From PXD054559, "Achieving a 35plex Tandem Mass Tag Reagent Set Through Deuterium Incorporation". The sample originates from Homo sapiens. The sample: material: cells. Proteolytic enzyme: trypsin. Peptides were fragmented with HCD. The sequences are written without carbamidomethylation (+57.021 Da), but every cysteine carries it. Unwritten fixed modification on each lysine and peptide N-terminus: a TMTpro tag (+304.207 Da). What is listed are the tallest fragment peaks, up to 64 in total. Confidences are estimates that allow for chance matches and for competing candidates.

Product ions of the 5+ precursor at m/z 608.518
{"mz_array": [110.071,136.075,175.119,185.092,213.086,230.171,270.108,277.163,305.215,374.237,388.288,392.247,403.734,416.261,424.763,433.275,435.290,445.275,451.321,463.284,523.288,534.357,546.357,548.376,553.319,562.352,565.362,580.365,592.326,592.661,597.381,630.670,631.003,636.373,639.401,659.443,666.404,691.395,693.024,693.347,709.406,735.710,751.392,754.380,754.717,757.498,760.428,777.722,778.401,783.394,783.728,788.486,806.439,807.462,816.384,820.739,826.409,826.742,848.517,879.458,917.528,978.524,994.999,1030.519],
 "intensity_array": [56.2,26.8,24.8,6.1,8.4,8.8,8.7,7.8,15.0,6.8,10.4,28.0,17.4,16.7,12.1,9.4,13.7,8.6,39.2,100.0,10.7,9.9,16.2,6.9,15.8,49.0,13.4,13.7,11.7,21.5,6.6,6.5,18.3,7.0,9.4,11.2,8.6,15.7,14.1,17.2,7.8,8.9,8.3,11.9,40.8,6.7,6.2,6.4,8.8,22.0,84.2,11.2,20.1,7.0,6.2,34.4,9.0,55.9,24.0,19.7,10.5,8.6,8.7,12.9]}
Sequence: SAVESGQADDERVREYYLLHLQR [0.99]
PTMs: only the fixed ones
Chemical formula: C125[13C]7H209N37[15N]2O43
Theoretical neutral mass: 3037.5542 Da
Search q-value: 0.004
Source protein: Immunoglobulin-binding protein 1 (IGBP1, P78318)
Residues: 177-199
Organism: Homo sapiens
Residues whose order the peaks leave open: G6-D9, E11-L18, L21-Q22
Peaks accounted for: 175.119 [y1], 416.261 [y3], 553.319 [y4], 277.163 [y4^2], 666.404 [y5], 592.326 [y13^3], 630.670 [y14^3], 754.380 [y18^3], 783.394 [y19^3], 826.409 [y20^3], 392.247 [b1], 463.284 [b2], 562.352 [b3], 691.395 [b4], 445.275 [b2-H2O], 435.290 [a2], 534.357 [a3], 110.071 [immonium H], 136.075 [immonium Y], 305.215 [whole tag], 592.661 [y13^3 isotope]